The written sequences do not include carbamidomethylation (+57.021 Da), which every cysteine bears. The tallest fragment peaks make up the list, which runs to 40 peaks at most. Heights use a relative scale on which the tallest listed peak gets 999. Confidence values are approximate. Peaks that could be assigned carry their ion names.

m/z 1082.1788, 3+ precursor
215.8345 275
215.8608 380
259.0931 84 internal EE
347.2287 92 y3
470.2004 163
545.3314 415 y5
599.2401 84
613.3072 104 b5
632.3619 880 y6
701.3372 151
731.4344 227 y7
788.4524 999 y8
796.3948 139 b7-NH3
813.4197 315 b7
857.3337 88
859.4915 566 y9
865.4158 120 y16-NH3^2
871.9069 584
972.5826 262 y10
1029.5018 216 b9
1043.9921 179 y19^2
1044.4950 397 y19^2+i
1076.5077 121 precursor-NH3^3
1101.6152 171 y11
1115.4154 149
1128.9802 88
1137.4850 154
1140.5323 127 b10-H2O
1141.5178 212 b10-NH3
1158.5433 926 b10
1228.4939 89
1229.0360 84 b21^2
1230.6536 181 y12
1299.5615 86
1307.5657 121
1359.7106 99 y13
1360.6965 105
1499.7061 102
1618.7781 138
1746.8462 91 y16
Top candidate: QRAEQSISEEPGWEEEEEELAGVSPTSLK
Confidence in the match: secure, 99%
Mods: none; Cleavages seen: 15 of 28; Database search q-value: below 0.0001; Observed mass: 3243.515 Da

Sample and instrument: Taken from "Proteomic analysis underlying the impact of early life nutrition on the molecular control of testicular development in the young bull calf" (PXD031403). Sample organism: Bos taurus. Peptides were produced with trypsin as the protease. Data were collected with HCD fragmentation on Q Exactive.